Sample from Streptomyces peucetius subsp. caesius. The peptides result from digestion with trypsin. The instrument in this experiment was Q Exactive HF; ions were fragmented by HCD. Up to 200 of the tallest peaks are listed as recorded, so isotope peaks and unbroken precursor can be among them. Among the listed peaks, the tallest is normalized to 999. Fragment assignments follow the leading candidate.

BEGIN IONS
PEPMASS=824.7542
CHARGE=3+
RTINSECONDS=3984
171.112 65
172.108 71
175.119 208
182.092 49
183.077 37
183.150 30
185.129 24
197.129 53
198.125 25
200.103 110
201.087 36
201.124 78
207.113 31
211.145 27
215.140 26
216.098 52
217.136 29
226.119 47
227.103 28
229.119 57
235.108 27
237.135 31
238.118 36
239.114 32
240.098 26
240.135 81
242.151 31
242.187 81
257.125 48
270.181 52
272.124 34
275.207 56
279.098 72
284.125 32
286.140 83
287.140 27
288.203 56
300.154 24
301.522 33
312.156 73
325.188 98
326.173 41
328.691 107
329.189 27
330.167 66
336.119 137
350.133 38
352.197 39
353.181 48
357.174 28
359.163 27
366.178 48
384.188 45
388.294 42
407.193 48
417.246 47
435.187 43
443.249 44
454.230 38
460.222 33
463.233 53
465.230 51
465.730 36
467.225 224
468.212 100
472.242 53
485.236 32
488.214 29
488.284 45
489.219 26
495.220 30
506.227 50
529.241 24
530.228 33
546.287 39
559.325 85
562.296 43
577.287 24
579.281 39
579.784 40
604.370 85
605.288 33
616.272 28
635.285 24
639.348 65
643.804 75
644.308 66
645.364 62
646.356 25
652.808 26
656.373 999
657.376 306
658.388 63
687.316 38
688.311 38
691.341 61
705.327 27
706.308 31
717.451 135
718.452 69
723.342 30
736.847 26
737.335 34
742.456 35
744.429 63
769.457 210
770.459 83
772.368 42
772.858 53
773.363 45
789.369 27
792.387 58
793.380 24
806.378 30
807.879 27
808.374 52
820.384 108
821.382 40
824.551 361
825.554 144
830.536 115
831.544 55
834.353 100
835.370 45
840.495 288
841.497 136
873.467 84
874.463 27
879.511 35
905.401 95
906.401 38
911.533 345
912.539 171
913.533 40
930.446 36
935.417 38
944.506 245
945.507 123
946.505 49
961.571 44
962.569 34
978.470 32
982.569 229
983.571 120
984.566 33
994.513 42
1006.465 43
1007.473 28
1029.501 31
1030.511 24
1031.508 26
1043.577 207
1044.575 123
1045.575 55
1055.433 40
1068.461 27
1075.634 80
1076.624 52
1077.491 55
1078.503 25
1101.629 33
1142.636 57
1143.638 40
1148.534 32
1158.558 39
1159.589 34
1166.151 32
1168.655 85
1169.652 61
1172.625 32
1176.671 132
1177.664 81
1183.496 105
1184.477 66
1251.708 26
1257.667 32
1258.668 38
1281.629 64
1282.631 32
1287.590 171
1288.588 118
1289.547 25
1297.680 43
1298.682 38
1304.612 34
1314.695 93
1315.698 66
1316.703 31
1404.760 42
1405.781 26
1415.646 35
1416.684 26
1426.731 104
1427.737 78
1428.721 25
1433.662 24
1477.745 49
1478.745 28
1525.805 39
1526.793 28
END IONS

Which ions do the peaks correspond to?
{"171.11": "internal GL", "172.11": "a2", "175.12": "y1", "182.09": "b2-H2O", "183.08": "b2-NH3", "183.15": "internal LP-CO", "185.13": "internal AL", "197.13": "internal PV", "200.10": "b2", "201.12": "internal LD-CO", "211.15": "internal LP", "229.12": "internal LD", "237.14": "internal HV", "239.11": "b3-H2O", "240.10": "b3-NH3", "240.14": "internal PAA", "242.15": "internal AGL", "257.13": "b3", "286.14": "internal GLD", "312.16": "internal DPV", "326.17": "internal LDP", "328.69": "y6 2+", "329.19": "y6 2+ isotope", "352.20": "b4-H2O", "353.18": "b4-NH3", "366.18": "internal VEH", "417.25": "y3", "463.23": "internal PVEH", "465.23": "b9-H2O 2+", "465.73": "b9-H2O 2+ isotope", "467.23": "b5-H2O", "468.21": "b5-NH3", "485.24": "b5", "488.28": "y4", "495.22": "internal EHVE", "559.33": "y5", "562.30": "internal PVEHV", "579.28": "b11-H2O 2+", "579.78": "b11-H2O 2+ isotope", "639.35": "y6-NH3", "643.80": "b12-H2O 2+", "644.31": "b12-H2O 2+ isotope", "652.81": "b12 2+", "656.37": "y6", "657.38": "y6 isotope", "691.34": "internal PVEHVE", "736.85": "b13-H2O 2+", "737.34": "b13-NH3 2+", "769.46": "y7", "770.46": "y7 isotope", "772.37": "b14-H2O 2+", "772.86": "b14-NH3 2+", "773.36": "b14-NH3 2+ isotope", "792.39": "b8-H2O", "793.38": "b8-NH3", "807.88": "b15-H2O 2+", "808.37": "b15-NH3 2+", "840.50": "y8", "841.50": "y8 isotope", "911.53": "y9", "912.54": "y9 isotope", "982.57": "y10", "983.57": "y10 isotope", "984.57": "y10 2nd isotope", "994.51": "y18 2+", "1029.50": "b10-NH3", "1030.51": "b10-NH3 isotope", "1031.51": "b10-NH3 2nd isotope", "1168.66": "y11", "1169.65": "y11 isotope", "1287.59": "b12-NH3", "1288.59": "b12-NH3 isotope", "1304.61": "b12", "1426.73": "y13", "1427.74": "y13 isotope", "1525.81": "y14"}

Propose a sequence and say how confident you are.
{"QAGLDPVEHVEEWAAALPAALER": "secure, 99%"}

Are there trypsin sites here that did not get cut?
No.

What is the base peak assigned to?
m/z 656.373 is y6: the last 6 residues (PAALER), charge 1+.

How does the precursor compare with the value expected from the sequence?
Theoretical m/z = 824.7554, thus error = -1.5 ppm.